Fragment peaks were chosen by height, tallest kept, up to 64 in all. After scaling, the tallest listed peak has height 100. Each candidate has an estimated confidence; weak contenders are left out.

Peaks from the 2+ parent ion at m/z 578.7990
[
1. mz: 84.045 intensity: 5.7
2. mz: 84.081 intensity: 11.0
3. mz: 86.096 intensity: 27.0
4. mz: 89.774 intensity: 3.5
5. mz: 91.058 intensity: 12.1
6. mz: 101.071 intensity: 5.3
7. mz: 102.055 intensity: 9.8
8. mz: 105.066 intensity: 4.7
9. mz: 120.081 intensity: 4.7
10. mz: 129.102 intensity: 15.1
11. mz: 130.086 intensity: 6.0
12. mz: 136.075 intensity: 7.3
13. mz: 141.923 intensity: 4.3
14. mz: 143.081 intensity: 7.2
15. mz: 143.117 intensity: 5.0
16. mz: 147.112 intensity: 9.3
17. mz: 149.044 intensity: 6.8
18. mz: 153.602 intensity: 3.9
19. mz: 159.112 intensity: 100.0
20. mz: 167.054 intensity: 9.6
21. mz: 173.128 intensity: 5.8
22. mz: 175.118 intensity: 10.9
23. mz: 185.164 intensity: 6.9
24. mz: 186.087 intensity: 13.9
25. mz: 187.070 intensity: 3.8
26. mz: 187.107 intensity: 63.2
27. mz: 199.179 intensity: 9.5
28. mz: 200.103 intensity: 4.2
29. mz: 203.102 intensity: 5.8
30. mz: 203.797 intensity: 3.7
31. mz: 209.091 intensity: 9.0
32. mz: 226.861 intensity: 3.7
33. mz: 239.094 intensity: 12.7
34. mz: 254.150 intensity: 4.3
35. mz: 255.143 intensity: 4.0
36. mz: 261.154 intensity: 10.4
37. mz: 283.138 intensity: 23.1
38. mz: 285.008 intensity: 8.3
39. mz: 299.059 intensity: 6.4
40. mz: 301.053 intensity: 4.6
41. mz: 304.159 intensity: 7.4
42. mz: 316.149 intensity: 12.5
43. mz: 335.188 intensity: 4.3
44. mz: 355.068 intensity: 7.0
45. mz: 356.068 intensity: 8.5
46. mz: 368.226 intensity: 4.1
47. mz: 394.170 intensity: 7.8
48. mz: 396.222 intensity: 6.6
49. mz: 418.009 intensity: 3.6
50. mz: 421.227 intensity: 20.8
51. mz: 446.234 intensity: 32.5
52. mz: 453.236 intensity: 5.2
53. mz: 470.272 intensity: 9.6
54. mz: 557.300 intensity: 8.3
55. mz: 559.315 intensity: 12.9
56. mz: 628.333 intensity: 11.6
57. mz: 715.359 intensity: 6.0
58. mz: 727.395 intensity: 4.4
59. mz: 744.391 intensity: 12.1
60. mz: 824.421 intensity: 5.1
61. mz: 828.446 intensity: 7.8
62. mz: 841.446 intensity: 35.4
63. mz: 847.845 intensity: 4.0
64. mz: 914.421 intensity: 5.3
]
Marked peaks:
159.112 a(2)
187.107 b(2)
841.446 y(8)
446.234 y(4)
86.096 imm(L/I)
283.138 internal-PGQ
421.227 y(8)(2+)
129.102 y(1)-H2O
186.087 internal-GQ
559.315 y(5)
316.149 b(3)
744.391 y(7)
84.081 imm(K-NH3)
261.154 y(2)
102.055 imm(E)
147.112 y(1)
396.222 internal-PGQI
130.086 y(1)-NH3
84.045 imm(E-H2O)
101.071 imm(Q)
824.421 y(8)-NH3
Candidates, best first:
1. SVEPGQIGQNK, 99%
PTMs: none; Mass error: -4.3 ppm; Cleavages seen: 7 of 10; Protein's organism: Nitrospira moscoviensis; Precursor neutral mass: 1155.583 Da

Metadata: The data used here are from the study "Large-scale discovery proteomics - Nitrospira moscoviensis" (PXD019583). The sample under study is from Nitrospira moscoviensis. Experimental condition: run type: fraction series; strain: M-1; genome: NZ_CP011801.1; material: cells; medium: NOB mineral salts medium with nitrite; setting: membrane bioreactor, steady state; extract: soluble protein fraction, high pH reversed-phase fractionated; fraction: high pH fraction 2. Digestion: trypsin. The measurements were made on Q Exactive.